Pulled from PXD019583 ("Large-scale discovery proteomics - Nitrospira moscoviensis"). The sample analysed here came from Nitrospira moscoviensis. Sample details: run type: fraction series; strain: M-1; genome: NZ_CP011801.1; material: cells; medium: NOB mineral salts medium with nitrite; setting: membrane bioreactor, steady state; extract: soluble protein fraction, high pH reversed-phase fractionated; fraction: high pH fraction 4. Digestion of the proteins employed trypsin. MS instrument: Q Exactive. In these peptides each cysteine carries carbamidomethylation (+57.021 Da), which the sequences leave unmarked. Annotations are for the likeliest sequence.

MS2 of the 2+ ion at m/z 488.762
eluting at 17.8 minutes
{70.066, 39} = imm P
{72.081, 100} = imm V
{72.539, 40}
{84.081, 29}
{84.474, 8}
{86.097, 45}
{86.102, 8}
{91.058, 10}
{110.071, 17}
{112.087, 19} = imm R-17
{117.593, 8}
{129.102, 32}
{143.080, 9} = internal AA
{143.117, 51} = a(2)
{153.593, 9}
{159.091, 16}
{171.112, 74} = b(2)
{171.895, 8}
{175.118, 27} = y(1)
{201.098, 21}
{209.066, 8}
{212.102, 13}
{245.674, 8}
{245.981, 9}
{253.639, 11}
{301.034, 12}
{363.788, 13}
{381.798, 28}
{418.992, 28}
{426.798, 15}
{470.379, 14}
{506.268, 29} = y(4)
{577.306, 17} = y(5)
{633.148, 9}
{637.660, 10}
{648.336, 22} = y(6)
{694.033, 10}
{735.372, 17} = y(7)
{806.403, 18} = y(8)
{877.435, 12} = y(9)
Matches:
1) VAASAAPAYR - 99%
Modifications: none | Matched intensity: 50% | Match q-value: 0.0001 | Protein's organism: Nitrospira moscoviensis | Precursor neutral mass: 975.509 Da | Order not fixed by the main ion series: P7-Y9